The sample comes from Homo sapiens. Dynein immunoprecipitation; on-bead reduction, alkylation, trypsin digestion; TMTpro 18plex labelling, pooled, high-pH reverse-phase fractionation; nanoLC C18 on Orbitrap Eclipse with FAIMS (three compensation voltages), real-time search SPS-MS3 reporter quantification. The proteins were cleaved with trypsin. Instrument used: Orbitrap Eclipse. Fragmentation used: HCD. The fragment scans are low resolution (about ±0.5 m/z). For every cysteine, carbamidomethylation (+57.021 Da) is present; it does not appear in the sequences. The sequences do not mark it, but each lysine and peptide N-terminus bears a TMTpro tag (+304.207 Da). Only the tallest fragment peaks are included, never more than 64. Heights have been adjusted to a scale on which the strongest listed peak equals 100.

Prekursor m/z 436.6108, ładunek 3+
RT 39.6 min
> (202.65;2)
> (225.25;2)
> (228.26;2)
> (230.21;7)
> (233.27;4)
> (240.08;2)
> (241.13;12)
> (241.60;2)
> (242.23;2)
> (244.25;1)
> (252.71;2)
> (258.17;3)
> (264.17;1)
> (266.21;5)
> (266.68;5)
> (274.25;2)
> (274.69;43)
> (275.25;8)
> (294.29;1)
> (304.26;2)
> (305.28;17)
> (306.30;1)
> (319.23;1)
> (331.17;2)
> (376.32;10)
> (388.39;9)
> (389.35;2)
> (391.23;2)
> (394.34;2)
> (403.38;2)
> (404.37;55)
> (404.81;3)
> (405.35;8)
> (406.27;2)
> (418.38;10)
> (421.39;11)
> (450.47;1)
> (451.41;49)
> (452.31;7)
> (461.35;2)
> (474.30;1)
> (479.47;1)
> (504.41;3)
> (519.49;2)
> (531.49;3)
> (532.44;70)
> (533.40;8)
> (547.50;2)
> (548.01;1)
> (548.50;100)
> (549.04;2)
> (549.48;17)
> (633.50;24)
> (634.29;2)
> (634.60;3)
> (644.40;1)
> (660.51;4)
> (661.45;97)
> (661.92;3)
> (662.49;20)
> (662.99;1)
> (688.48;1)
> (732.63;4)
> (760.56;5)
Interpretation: IGGDLPK - medium, 80%; or IIGGDPK - very low, 5%
More than one sequence is compatible with the scan.
Ion assignments (first sequence):
y(1) 451.41
y(2) 548.50
y(2)^2+ 274.69
y(3) 661.45
b(1) 418.38
b(3) 532.44
b(5) 760.56
a(3) 504.41
y(1) isotope 452.31
b(3) isotope 533.40